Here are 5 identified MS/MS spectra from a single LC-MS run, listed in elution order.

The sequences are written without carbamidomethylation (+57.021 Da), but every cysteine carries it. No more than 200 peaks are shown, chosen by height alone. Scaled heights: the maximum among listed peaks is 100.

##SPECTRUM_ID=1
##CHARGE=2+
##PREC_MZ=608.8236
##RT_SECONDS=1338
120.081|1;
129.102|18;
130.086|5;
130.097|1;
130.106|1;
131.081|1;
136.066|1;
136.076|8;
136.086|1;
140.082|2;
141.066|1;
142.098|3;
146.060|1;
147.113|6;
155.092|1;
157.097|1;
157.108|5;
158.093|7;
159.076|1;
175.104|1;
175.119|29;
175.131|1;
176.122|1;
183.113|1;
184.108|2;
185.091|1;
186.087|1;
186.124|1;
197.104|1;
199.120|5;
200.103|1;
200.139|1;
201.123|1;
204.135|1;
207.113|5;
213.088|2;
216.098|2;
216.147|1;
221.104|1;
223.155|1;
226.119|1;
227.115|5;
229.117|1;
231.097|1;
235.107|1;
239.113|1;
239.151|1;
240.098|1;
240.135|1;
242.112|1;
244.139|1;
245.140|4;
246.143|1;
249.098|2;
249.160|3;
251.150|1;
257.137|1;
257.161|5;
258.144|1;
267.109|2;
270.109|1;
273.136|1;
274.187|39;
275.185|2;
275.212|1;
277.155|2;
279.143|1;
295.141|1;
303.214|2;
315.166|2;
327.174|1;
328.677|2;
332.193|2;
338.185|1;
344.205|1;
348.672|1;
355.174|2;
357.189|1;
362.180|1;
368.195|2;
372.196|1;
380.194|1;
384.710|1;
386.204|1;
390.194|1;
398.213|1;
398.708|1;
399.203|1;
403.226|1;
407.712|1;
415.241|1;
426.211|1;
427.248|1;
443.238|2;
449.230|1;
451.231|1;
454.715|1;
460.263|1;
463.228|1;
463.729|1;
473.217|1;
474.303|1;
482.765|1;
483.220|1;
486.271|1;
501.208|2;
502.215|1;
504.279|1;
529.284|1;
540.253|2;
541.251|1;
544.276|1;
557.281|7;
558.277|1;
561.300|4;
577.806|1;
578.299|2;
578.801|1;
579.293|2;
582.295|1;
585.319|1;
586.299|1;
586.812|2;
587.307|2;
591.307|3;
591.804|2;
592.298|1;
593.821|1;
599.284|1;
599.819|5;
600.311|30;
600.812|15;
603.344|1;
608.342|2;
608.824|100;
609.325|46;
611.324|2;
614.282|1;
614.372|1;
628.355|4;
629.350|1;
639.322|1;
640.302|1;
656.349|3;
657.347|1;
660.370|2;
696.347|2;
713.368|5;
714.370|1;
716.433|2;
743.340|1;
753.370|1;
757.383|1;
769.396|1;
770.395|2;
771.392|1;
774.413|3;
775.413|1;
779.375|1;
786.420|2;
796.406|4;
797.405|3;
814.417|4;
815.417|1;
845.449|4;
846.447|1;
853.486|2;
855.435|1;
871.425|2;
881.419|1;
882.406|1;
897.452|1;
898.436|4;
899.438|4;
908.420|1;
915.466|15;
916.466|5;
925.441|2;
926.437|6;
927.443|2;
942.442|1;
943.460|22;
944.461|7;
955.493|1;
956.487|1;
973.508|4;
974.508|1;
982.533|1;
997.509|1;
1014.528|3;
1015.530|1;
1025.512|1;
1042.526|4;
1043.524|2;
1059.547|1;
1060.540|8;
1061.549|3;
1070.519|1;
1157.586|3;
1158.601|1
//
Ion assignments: 175.119: y1, 274.187: y2, 504.279: y4, 561.300: y5, 660.370: y6, 774.413: y7, 845.449: y8, 973.508: y9, 1060.540: y10, 244.139: b2, 372.196: b3, 443.238: b4, 557.281: b5, 279.143: b5++, 656.349: b6, 328.677: b6++, 713.368: b7, 357.189: b7++, 814.417: b8, 407.712: b8++, 943.460: b9, 1042.526: b10, 157.108: y1-H2O, 158.093: y1-NH3, 257.161: y2-NH3, 386.204: y3-NH3, 486.271: y4-H2O, 544.276: y5-NH3, 757.383: y7-NH3, 955.493: y9-H2O, 956.487: y9-NH3, 227.115: b2-NH3, 355.174: b3-NH3, 426.211: b4-NH3, 540.253: b5-NH3, 639.322: b6-NH3, 696.347: b7-NH3, 348.672: b7-NH3++, 796.406: b8-H2O, 398.708: b8-H2O++, 399.203: b8-NH3++, 925.441: b9-H2O, 926.437: b9-NH3, 463.228: b9-H2O++, 1025.512: b10-NH3, 216.147: a2, 344.205: a3, 415.241: a4, 529.284: a5, 628.355: a6, 786.420: a8, 915.466: a9, 1014.528: a10, 599.819: p-H2O++, 600.311: p-NH3++, 608.824: p++, 129.102: int. VG-CO, 131.081: int. GT-CO, 141.066: int. GT-H2O, 157.097: int. VG, 159.076: int. GT, 186.087: int. AN, 200.103: int. QA, 201.123: int. EV-CO, 213.088: int. TE-H2O, 216.098: int. SQ, 229.117: int. EV, 231.097: int. TE, 240.135: int. VGT-H2O, 258.144: int. VGT, 130.106: int. VG-CO isotope, 176.122: y1 isotope, 463.729: b9-H2O++ isotope, 541.251: b5-NH3 isotope, 600.812: p-NH3++ isotope, 609.325: p++ isotope, 657.347: b6 isotope, 714.370: b7 isotope, 775.413: y7 isotope, 797.405: b8-H2O isotope, 815.417: b8 isotope, 846.447: y8 isotope, 916.466: a9 isotope, 927.443: b9-NH3 isotope, 944.461: b9 isotope, 974.508: y9 isotope, 1015.530: a10 isotope, 1043.524: b10 isotope, 1061.549: y10 isotope
Putative peptide: RSQANVGTEVR (prob. 0.99)
Modified residues: none | Cleavages seen: 10 of 10 | Order not shown by the fragments: none

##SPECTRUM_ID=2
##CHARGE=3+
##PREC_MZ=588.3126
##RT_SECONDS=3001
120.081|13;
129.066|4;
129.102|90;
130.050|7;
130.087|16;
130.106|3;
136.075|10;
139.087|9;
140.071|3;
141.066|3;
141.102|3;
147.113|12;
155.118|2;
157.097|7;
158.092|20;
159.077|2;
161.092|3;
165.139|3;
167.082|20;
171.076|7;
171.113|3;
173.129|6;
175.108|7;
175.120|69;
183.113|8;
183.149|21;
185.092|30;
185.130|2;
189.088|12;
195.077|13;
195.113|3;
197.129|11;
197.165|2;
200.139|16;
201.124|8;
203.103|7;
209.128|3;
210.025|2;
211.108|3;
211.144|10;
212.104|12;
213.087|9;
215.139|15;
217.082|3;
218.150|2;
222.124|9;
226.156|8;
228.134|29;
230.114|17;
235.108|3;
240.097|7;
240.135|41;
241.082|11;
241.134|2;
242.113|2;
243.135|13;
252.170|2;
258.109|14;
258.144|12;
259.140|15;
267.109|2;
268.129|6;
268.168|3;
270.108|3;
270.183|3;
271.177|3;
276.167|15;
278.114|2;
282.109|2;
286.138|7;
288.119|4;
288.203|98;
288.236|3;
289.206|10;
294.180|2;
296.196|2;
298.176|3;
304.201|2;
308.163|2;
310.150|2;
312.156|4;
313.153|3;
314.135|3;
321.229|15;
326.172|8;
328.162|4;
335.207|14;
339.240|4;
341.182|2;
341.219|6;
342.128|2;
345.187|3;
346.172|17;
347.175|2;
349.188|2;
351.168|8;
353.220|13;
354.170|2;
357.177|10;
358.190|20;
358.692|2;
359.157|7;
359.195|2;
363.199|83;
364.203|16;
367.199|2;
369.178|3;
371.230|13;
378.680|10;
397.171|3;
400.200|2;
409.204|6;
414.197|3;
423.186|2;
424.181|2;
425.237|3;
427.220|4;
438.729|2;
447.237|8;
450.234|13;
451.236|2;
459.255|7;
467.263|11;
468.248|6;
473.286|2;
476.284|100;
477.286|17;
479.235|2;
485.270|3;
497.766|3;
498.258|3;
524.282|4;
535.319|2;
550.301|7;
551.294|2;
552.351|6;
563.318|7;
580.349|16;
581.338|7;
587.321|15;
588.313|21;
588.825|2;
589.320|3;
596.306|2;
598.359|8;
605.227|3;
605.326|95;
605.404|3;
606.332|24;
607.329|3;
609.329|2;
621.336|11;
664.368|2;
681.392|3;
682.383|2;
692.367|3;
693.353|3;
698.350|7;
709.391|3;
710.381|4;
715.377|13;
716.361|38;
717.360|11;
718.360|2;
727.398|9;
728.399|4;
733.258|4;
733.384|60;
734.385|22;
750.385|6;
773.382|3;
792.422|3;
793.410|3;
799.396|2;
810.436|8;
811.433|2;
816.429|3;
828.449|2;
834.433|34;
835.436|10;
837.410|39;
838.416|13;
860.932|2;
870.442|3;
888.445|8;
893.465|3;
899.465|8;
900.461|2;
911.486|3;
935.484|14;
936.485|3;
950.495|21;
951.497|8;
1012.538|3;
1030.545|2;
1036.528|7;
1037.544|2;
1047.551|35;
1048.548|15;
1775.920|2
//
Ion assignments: 175.120: y1, 276.167: y2, 363.199: y3, 476.284: y4, 605.326: y5, 733.384: y6, 367.199: y6++, 834.433: y7, 935.484: y8, 468.248: y8++, 1036.528: y9, 258.144: b2, 371.230: b3, 485.270: b4, 598.359: b5, 727.398: b6, 828.449: b7, 1030.545: b9, 158.092: y1-NH3, 259.140: y2-NH3, 345.187: y3-H2O, 346.172: y3-NH3, 459.255: y4-NH3, 715.377: y6-H2O, 716.361: y6-NH3, 358.190: y6-H2O++, 816.429: y7-H2O, 409.204: y7-NH3++, 240.135: b2-H2O, 353.220: b3-H2O, 467.263: b4-H2O, 580.349: b5-H2O, 709.391: b6-H2O, 810.436: b7-H2O, 911.486: b8-H2O, 1012.538: b9-H2O, 588.313: p+++, 161.092: int. ST-CO, 171.076: int. ST-H2O, 173.129: int. IS-CO, 175.108: int. TT-CO, 183.113: int. IS-H2O, 185.092: int. TT-H2O, 189.088: int. ST, 200.139: int. LN-CO, 201.124: int. IS, 203.103: int. TT, 212.104: int. TQ-H2O, 215.139: int. LE-CO, 228.134: int. LN, 230.114: int. TQ, 240.097: int. QE-H2O, 243.135: int. LE, 258.109: int. QE, 341.219: int. LNL, 357.177: int. NLE, 359.157: int. TQE, 347.175: y3-NH3 isotope, 358.692: y6-H2O++ isotope, 359.195: y6-H2O++ 2nd isotope, 364.203: y3 isotope, 477.286: y4 isotope, 606.332: y5 isotope, 717.360: y6-NH3 isotope, 718.360: y6-NH3 2nd isotope, 728.399: b6 isotope, 734.385: y6 isotope, 811.433: b7-H2O isotope, 835.436: y7 isotope, 936.485: y8 isotope
Putative peptide: EKLNLETTTQEISTR (prob. 0.99)
Modified residues: none | Cleavages seen: 13 of 14 | Order not shown by the fragments: E1-K2

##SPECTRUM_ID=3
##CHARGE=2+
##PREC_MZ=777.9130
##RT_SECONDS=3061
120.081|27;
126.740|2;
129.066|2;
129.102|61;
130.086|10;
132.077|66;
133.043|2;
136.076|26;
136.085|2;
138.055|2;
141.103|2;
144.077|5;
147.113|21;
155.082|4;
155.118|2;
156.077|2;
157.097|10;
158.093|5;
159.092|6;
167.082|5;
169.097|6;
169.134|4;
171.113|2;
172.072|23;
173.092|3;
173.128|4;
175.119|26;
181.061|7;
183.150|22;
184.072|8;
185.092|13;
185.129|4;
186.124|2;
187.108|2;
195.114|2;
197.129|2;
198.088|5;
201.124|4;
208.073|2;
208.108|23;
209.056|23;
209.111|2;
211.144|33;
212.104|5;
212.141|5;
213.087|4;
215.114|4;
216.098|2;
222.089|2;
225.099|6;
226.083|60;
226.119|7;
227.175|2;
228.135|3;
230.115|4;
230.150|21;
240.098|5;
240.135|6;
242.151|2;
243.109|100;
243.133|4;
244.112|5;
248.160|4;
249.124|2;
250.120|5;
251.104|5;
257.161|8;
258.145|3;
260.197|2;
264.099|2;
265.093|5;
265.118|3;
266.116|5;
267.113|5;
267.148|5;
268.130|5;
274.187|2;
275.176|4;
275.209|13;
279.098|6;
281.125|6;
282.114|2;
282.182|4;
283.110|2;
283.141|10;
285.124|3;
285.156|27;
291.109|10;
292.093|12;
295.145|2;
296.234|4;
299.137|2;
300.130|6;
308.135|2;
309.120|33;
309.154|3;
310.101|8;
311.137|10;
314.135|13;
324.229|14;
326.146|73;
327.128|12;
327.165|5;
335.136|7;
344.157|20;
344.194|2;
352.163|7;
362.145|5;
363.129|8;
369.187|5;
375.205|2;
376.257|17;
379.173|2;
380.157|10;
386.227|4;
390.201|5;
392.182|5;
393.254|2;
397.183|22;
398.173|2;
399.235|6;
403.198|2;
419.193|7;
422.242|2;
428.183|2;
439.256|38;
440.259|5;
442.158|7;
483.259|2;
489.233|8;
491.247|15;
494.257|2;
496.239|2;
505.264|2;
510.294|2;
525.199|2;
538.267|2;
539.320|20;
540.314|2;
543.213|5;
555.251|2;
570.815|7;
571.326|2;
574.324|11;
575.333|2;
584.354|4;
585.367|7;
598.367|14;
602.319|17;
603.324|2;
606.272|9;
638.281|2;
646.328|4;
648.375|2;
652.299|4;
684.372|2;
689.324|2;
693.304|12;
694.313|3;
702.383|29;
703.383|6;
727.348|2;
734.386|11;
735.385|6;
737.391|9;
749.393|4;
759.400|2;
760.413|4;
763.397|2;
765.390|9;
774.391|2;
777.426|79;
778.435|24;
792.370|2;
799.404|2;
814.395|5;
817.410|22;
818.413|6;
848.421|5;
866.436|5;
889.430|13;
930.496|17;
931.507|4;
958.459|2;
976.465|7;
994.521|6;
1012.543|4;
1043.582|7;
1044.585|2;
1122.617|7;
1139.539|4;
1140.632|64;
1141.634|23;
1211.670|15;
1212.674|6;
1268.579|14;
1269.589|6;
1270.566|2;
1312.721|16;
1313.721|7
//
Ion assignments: 147.113: y1, 275.209: y2, 376.257: y3, 539.320: y4, 702.383: y5, 817.410: y6, 930.496: y7, 1043.582: y8, 1140.632: y9, 570.815: y9++, 1211.670: y10, 1312.721: y11, 243.109: b2, 344.157: b3, 129.102: y1-H2O, 130.086: y1-NH3, 684.372: y5-H2O, 799.404: y6-H2O, 1122.617: y9-H2O, 225.099: b2-H2O, 226.083: b2-NH3, 326.146: b3-H2O, 327.128: b3-NH3, 397.183: b4-H2O, 215.114: a2, 282.182: int. APL, 324.229: int. PLI, 392.182: int. IDY, 428.183: int. YYT, 439.256: int. PLID, 505.264: int. LIDY, 543.213: int. DYYT, 602.319: int. PLIDY, 136.076: imm Y, 244.112: b2 isotope, 440.259: int. PLID isotope, 603.324: int. PLIDY isotope, 703.383: y5 isotope, 818.413: y6 isotope, 931.507: y7 isotope, 1044.585: y8 isotope, 1141.634: y9 isotope, 1212.674: y10 isotope, 1313.721: y11 isotope
Putative peptide: NQTAPLIDYYTKK (prob. 0.99)
Modified residues: none | Cleavages seen: 11 of 12 | Order not shown by the fragments: N1-Q2

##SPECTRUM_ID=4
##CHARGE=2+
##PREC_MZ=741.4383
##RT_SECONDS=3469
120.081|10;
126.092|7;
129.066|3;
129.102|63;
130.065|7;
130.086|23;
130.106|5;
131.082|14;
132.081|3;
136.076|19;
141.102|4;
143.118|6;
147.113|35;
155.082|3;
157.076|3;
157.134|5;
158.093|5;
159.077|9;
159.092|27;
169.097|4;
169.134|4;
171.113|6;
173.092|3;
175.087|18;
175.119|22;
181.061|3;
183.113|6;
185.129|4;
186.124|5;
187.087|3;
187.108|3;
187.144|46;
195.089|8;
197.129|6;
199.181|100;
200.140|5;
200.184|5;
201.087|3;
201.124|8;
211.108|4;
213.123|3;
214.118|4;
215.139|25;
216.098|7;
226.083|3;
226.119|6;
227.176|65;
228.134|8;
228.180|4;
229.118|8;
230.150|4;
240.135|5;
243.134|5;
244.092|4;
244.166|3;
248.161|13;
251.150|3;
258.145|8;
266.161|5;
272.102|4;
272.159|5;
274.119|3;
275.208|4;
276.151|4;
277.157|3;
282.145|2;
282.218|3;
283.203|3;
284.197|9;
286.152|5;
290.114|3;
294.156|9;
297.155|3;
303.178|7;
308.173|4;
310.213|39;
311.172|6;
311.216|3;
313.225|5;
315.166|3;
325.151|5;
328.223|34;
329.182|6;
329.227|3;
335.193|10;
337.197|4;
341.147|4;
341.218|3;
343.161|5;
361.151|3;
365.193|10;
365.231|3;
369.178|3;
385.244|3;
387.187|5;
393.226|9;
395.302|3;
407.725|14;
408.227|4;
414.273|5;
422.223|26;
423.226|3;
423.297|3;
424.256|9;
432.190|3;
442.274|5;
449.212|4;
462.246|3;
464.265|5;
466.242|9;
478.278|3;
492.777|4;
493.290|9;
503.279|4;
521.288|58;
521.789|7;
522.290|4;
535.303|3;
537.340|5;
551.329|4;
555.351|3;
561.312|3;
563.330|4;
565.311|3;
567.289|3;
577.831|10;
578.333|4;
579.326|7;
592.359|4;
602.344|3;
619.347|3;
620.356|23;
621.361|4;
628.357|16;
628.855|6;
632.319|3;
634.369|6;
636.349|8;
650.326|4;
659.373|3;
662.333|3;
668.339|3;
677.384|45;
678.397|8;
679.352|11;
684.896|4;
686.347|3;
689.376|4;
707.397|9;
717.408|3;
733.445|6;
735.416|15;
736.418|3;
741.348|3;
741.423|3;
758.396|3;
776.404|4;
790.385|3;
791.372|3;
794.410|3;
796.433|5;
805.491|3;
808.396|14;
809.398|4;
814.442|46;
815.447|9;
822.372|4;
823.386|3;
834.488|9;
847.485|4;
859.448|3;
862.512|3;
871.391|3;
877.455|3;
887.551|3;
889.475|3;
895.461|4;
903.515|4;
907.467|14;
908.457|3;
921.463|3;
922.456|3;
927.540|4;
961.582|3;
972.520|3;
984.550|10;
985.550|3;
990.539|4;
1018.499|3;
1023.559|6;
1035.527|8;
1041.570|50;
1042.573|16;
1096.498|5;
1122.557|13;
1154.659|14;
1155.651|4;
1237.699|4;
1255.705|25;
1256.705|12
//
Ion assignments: 147.113: y1, 248.161: y2, 335.193: y3, 422.223: y4, 521.288: y5, 620.356: y6, 677.384: y7, 814.442: y8, 407.725: y8++, 464.265: y9++, 984.550: y10, 492.777: y10++, 1041.570: y11, 1154.659: y12, 577.831: y12++, 1255.705: y13, 628.357: y13++, 684.896: y14++, 227.176: b2, 328.223: b3, 555.351: b6, 805.491: b8, 862.512: b9, 961.582: b10, 129.102: y1-H2O, 130.086: y1-NH3, 230.150: y2-H2O, 503.279: y5-H2O, 659.373: y7-H2O, 796.433: y8-H2O, 1023.559: y11-H2O, 1237.699: y13-H2O, 619.347: y13-H2O++, 310.213: b3-H2O, 423.297: b4-H2O, 537.340: b6-H2O, 199.181: a2, 143.118: int. IG-CO, 169.097: int. VS-H2O, 171.113: int. IG, 187.108: int. VS, 187.144: int. IT-CO, 195.089: int. HG, 197.129: int. IT-H2O, 215.139: int. IT, 228.134: int. IGG, 251.150: int. IH, 272.159: int. TIG, 294.156: int. HGV, 308.173: int. GIH, 329.182: int. TIGG, 341.218: int. IGGI, 365.193: int. GGIH, 385.244: int. ITIG, 393.226: int. HGVV, 130.106: y1-H2O isotope, 200.184: a2 isotope, 228.180: b2 isotope, 311.216: b3-H2O isotope, 329.227: b3 isotope, 408.227: y8++ isotope, 423.226: y4 isotope, 522.290: y5 isotope, 578.333: y12++ isotope, 621.361: y6 isotope, 628.855: y13++ isotope, 815.447: y8 isotope, 985.550: y10 isotope, 1042.573: y11 isotope, 1256.705: y13 isotope
Putative peptide: IITIGGIHGVVSSTK (prob. 0.99)
Modified residues: none | Cleavages seen: 14 of 14 | Order not shown by the fragments: none

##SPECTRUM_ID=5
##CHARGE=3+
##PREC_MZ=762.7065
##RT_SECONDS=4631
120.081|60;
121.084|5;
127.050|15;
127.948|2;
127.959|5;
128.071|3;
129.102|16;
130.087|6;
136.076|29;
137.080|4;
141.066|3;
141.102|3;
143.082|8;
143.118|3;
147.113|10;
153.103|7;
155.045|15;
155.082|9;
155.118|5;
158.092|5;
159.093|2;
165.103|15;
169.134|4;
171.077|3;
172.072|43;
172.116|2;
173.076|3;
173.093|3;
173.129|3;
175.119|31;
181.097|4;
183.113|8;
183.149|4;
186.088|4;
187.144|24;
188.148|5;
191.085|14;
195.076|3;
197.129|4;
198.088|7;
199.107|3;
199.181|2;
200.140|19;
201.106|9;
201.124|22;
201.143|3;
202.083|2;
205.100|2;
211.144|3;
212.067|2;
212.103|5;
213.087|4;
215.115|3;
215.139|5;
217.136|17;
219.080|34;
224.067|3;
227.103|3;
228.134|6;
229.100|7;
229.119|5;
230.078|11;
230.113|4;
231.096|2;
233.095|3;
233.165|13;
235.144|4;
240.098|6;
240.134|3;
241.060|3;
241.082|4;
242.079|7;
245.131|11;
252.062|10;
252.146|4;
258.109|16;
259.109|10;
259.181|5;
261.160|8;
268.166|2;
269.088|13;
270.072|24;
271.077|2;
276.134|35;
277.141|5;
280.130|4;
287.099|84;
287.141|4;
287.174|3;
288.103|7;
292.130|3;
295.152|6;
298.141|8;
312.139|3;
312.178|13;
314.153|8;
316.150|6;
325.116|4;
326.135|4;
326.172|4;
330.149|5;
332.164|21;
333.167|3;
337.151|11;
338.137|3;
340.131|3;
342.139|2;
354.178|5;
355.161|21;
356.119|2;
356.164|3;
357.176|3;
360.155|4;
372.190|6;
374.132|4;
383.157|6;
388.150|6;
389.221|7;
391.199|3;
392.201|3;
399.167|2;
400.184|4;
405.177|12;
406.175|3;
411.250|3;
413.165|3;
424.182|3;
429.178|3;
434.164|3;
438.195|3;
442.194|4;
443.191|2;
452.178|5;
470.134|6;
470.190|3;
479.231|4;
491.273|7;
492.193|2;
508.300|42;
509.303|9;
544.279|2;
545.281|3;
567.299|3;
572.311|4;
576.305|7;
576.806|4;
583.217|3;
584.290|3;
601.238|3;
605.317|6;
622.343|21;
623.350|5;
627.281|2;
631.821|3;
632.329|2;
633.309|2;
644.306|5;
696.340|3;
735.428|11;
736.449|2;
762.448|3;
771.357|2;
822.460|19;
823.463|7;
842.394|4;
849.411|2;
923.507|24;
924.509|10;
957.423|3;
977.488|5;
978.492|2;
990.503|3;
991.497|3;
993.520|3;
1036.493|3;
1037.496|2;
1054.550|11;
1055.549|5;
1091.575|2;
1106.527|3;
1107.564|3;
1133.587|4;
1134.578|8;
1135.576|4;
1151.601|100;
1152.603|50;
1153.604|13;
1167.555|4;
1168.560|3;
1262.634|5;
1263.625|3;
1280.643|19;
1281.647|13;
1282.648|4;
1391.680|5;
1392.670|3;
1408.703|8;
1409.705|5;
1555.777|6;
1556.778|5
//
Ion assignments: 175.119: y1, 312.178: y2, 411.250: y3, 508.300: y4, 622.343: y5, 735.428: y6, 822.460: y7, 923.507: y8, 1054.550: y9, 1151.601: y10, 576.305: y10++, 1280.643: y11, 1408.703: y12, 1555.777: y13, 172.072: b2, 287.099: b3, 400.184: b4, 158.092: y1-NH3, 295.152: y2-NH3, 491.273: y4-NH3, 605.317: y5-NH3, 1133.587: y10-H2O, 1134.578: y10-NH3, 567.299: y10-H2O++, 1262.634: y11-H2O, 631.821: y11-H2O++, 1391.680: y12-NH3, 696.340: y12-NH3++, 991.497: y17-H2O++, 1106.527: y19-NH3++, 155.045: b2-NH3, 269.088: b3-H2O, 270.072: b3-NH3, 383.157: b4-NH3, 470.190: b5-NH3, 372.190: a4, 169.134: int. PV-CO, 173.129: int. IS-CO, 183.113: int. IS-H2O, 191.085: int. SM-CO, 197.129: int. PV, 199.107: int. EP-CO, 200.140: int. LN-CO, 201.106: int. PM-CO, 201.124: int. IS, 202.083: int. ND-CO, 205.100: int. MT-CO, 212.103: int. NP, 217.136: int. MI-CO, 219.080: int. SM, 227.103: int. EP, 228.134: int. LN, 229.100: int. PM, 229.119: int. DI, 230.078: int. ND, 230.113: int. QE-CO, 233.095: int. MT, 233.165: int. IF-CO, 240.098: int. QE-H2O, 245.131: int. MI, 258.109: int. QE, 261.160: int. IF, 276.134: int. FQ, 298.141: int. DIS-H2O, 312.139: int. PMT-H2O, 314.153: int. ISM-H2O, 316.150: int. DIS, 330.149: int. PMT, 332.164: int. ISM, 337.151: int. QEP-H2O, 355.161: int. QEP, 389.221: int. IFQ, 392.201: int. MIF, 405.177: int. FQE, 479.231: int. SMIF, 644.306: int. PMTSLN, 120.081: imm F, 121.084: imm F isotope, 173.076: b2 isotope, 201.143: int. LN-CO isotope, 271.077: b3-NH3 isotope, 277.141: int. FQ isotope, 288.103: b3 isotope, 333.167: int. ISM isotope, 356.164: int. QEP isotope, 509.303: y4 isotope, 576.806: y10++ isotope, 623.350: y5 isotope, 823.463: y7 isotope, 924.509: y8 isotope, 1055.549: y9 isotope, 1135.576: y10-NH3 isotope, 1152.603: y10 isotope, 1153.604: y10 2nd isotope, 1281.647: y11 isotope, 1282.648: y11 2nd isotope, 1409.705: y12 isotope, 1556.778: y13 isotope
Putative peptide: GNDISMIFQEPMTSLNPVHR (prob. 0.99)
Modified residues: none | Cleavages seen: 16 of 19 | Order not shown by the fragments: G1-N2, S5-I7

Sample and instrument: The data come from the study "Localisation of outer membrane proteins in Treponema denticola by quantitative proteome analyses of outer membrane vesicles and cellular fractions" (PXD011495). Sample source (organism): Treponema denticola ATCC 35405. Recorded for this sample: strain: ATCC 35405. The protease here was trypsin. Instrument: Q Exactive, HCD.